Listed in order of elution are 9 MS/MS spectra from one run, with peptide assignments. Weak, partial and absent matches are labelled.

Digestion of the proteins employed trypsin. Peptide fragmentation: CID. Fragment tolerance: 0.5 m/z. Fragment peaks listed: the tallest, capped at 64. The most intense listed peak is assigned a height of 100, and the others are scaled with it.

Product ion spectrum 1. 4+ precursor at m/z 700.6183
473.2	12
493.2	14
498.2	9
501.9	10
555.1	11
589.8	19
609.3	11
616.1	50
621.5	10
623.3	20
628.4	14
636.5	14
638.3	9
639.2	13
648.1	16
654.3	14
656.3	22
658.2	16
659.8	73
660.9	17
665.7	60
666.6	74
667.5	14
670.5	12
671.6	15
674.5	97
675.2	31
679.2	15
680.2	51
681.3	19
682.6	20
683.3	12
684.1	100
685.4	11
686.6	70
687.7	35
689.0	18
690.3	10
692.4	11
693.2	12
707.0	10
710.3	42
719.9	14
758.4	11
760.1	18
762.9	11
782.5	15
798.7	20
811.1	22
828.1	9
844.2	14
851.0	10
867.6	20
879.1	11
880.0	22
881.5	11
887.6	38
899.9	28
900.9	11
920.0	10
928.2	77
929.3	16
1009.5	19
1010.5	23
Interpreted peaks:
- 654.3: b6
- 659.8: b17 3+
- 758.4: y12 2+
- 782.5: b7
- 881.5: b15 2+
- 928.2: y15 2+
- 1009.5: y16 2+
Top hit: RGILTLKYPIEH[+57.0215]GIITNWDDMEK, probability 0.25; or RGILTLKYPIEHGIITNWDDM[+57.0215]EK, probability 0.15; or RGILTLKYPIE[+57.0215]HGIITNWDDMEK, probability 0.05; or RGILTLKYPIEHGIITNWD[+57.0215]DMEK, probability 0.05
Measured neutral mass: 2798.444 Da

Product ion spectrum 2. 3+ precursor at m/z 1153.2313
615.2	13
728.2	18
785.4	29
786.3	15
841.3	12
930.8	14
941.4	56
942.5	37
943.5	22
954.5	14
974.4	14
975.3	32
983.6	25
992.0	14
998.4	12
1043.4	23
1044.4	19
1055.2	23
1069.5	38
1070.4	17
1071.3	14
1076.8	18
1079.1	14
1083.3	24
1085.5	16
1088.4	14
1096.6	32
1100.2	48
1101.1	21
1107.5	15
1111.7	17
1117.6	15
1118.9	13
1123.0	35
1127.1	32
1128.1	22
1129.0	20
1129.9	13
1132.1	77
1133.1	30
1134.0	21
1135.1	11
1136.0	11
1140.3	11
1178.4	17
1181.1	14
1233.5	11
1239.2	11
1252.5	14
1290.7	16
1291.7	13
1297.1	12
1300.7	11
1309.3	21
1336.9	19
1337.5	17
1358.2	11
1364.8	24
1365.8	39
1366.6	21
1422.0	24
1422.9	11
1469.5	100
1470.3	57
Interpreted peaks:
- 615.2: y4
- 728.2: y5
- 841.3: y6
- 954.5: y7
- 1096.6: y29 3+ or y18 2+
- 1117.6: y8
- 1181.1: y20 2+
- 1252.5: b23 2+
- 1309.3: b24 2+
- 1336.9: y23 2+
- 1365.8: b25 2+
Top hit: [+57.0215]-IEGSDKVPVDPATYGQFYGGDSYIILYNYR, probability 0.35
Measured neutral mass: 3456.672 Da

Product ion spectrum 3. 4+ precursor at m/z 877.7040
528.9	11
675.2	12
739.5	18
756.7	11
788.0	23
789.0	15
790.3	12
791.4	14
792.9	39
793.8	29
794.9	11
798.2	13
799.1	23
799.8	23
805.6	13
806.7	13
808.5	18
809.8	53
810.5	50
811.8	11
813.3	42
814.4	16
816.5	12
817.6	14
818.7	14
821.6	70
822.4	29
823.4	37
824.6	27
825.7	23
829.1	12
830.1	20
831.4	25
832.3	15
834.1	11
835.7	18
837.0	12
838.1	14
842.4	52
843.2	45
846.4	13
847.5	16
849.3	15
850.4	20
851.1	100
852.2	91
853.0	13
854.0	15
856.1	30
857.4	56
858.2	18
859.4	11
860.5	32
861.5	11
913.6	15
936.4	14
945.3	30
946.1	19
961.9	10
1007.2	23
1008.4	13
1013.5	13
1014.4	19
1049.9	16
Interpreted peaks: -
Top hit: unassigned
Measured neutral mass: 3506.787 Da

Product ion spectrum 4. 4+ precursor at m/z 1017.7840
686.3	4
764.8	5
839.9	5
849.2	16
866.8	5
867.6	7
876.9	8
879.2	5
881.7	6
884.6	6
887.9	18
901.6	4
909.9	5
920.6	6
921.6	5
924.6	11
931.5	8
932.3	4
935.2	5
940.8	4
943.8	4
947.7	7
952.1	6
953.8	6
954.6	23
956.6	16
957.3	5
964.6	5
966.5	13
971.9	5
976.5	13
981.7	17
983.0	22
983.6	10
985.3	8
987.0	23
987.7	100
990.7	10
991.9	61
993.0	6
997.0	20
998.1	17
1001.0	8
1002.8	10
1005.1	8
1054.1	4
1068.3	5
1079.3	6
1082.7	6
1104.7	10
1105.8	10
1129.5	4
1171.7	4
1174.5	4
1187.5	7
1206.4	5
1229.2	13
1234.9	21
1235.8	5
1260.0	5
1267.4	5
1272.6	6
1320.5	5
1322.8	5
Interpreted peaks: -
Top hit: no peptide assigned
Measured neutral mass: 4067.107 Da

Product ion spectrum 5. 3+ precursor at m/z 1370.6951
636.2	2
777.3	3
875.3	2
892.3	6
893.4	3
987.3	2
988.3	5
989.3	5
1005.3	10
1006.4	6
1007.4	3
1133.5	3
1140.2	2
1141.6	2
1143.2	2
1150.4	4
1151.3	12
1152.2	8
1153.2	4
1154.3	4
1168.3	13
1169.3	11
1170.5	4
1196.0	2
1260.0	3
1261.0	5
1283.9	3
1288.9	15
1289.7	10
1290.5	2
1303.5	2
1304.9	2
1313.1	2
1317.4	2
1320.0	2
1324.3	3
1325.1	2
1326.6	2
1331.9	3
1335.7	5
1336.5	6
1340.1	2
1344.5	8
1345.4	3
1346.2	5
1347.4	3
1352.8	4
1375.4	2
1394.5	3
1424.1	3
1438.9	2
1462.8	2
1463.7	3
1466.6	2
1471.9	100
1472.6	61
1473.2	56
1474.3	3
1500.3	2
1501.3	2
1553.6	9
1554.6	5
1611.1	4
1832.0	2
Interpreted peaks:
- 777.3: b6
- 892.3: b7
- 893.4: b7 M+1
- 988.3: b8-NH3
- 1005.3: b8
- 1006.4: b8 M+1
- 1150.4: b9-H2O
- 1151.3: b9-NH3
- 1152.2: b9-NH3 M+1
- 1154.3: y22 2+
- 1168.3: b9
- 1169.3: b9 M+1
- 1260.0: y24 2+
- 1288.9: y25 2+
- 1324.3: y26 2+
- 1344.5: b11-H2O
- 1463.7: b12
- 1471.9: y29 2+
- 1553.6: y30 2+
Top hit: [+57.0215]-SDLFQEDLYPPTAGPDPALTAEEWLGGRDAGPLLISLK, probability 0.20; or SD[+57.0215]LFQEDLYPPTAGPDPALTAEEWLGGRDAGPLLISLK, probability 0.05
Measured neutral mass: 4109.063 Da

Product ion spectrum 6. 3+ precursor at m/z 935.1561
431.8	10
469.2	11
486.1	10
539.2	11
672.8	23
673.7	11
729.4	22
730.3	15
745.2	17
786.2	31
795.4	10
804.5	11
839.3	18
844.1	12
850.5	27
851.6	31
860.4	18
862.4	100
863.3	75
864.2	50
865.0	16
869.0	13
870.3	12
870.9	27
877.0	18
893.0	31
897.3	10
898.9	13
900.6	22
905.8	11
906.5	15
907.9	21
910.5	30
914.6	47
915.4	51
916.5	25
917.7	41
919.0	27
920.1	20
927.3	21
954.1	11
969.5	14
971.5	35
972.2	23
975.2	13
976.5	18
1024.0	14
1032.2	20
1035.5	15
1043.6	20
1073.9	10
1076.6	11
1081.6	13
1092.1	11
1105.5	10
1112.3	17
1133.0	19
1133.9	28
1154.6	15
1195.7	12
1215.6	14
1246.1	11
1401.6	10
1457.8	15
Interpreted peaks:
- 431.8: y7 2+
- 469.2: b4
- 539.2: y4
- 672.8: b11 2+
- 729.4: b12 2+
- 786.2: b13 2+
- 795.4: y13 2+
- 860.4: b7
- 862.4: y7
- 915.4: b15 2+
- 971.5: b16 2+
- 1076.6: b18 2+
- 1133.0: b19 2+
- 1215.6: b10
- 1457.8: b12
Top hit: [+57.0215]-AQIVFEDLNQELLEELPILYNSR, probability 0.30
Measured neutral mass: 2802.446 Da

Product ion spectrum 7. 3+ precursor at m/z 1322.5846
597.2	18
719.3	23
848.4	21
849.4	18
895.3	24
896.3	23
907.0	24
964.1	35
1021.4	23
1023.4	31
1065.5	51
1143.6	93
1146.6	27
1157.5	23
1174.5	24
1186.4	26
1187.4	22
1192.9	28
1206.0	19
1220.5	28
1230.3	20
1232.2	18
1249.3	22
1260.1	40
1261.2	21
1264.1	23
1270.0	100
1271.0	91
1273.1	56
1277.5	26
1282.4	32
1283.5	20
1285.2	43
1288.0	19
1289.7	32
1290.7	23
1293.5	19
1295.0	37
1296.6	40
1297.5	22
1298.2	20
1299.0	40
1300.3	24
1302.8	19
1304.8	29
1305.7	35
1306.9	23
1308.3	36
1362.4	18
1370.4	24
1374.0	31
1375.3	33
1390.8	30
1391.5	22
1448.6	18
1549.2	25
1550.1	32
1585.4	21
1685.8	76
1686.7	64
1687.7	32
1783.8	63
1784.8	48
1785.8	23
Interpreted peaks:
- 597.2: b6
- 895.3: y8
- 907.0: y16 2+
- 1023.4: y9
- 1186.4: y10
- 1187.4: y10 M+1
- 1220.5: b22 2+
- 1277.5: b23 2+
- 1374.0: y24 2+
- 1390.8: b25 2+
- 1448.6: b13
Top hit: ATEVPVSWDSFNN[+0.9840]GDC[+57.0215]FILDLGNNIYQWC[+57.0215]GSGSNK, probability 0.20; or ATEVPVSWDSFNNGDC[+57.0215]FILDLGN[+0.9840]NIYQWC[+57.0215]GSGSNK, probability 0.15; or ATEVPVSWDSFNNGDC[+57.0215]FILDLGNN[+0.9840]IYQWC[+57.0215]GSGSNK, probability 0.15
Measured neutral mass: 3964.732 Da

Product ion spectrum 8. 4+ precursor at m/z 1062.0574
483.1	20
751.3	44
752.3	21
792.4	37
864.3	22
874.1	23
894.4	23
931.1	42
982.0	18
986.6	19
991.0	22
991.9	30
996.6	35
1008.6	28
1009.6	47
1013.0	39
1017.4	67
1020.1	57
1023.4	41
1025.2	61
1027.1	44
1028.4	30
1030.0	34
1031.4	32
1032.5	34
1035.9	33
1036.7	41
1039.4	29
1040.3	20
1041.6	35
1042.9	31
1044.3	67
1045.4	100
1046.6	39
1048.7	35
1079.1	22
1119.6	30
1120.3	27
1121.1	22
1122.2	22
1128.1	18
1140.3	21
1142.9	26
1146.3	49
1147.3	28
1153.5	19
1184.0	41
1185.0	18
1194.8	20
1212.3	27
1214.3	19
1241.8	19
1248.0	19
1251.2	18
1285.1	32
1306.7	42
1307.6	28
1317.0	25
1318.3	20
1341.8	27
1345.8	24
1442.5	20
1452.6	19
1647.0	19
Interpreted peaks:
- 483.1: b5
- 751.3: y6
- 752.3: y6 M+1
- 864.3: y7
- 874.1: y16 2+
- 1008.6: a10
- 1036.7: b10
- 1045.4: y19 2+
- 1119.6: y10
- 1142.9: b21 2+
- 1146.3: y31 3+
- 1184.0: y21 2+ or y32 3+
- 1306.7: b24 2+
- 1345.8: y12
- 1647.0: b31-H2O 2+
Top hit: [+57.0215]-AVAALLTIPEAEKSPLMSEFQSQISSNPELAAIFESIQK, probability 0.35
Measured neutral mass: 4244.200 Da

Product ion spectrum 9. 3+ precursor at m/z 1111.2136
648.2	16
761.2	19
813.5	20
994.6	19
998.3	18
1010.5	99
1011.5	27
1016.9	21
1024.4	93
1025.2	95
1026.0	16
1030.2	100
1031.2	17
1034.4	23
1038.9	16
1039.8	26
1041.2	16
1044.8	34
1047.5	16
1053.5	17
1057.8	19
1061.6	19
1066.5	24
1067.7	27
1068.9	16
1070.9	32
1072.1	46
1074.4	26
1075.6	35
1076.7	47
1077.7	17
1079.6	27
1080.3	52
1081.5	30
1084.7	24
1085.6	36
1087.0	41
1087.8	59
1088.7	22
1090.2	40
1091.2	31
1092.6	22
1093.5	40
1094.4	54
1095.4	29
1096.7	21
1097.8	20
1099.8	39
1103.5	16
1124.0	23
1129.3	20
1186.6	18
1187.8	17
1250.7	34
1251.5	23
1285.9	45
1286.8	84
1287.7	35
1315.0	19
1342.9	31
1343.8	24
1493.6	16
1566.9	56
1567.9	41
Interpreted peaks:
- 648.2: b6
- 761.2: b7
- 1072.1: y18 2+
- 1074.4: b10
- 1186.6: y20 2+
- 1250.7: y21 2+
- 1285.9: y22 2+
- 1342.9: y23 2+
- 1493.6: y26 2+
- 1566.9: y27 2+
Top hit: [+57.0215]-AAFDDAIAELDTLSEESYKDSTLIM[+15.9949]QLLR, probability 0.30
Measured neutral mass: 3330.619 Da